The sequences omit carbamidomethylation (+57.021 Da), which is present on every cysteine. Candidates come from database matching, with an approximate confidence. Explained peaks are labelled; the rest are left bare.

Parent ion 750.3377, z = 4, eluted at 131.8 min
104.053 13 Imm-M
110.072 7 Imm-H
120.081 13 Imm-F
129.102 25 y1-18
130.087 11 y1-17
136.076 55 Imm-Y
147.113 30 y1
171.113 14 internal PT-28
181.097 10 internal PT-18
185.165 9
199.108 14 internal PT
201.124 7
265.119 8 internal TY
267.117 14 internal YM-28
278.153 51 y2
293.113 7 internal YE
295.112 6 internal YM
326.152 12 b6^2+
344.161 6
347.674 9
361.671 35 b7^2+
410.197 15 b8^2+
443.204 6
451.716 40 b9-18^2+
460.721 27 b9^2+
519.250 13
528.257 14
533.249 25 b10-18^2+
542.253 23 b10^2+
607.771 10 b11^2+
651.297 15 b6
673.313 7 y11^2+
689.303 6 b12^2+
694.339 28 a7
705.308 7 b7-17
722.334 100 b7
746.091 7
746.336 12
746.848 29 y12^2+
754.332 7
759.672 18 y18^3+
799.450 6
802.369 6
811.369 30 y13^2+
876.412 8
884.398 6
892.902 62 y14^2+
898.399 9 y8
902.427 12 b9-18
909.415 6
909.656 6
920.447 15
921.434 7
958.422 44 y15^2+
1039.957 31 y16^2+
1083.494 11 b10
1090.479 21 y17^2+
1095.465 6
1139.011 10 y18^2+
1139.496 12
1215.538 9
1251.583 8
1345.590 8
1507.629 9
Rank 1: NHRDAGAPTYMYEFQYRPSFSSDMK [0.99]
Calculated mass: 2997.3174 Da | Precursor error: +1.4 ppm | Protein match: Liver carboxylesterase 1 (CES1, P23141) | Residues: 436-460 | Organism: Homo sapiens | Stretches of unproven order: N1-G6, Q15-R17, P18-D23

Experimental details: Taxon: Homo sapiens. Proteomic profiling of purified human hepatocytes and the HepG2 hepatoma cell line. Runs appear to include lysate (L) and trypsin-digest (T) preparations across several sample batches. Sample conditions: method: Q Exactive, LC-MS/MS. Digested with trypsin. Fragmentation technique: HCD.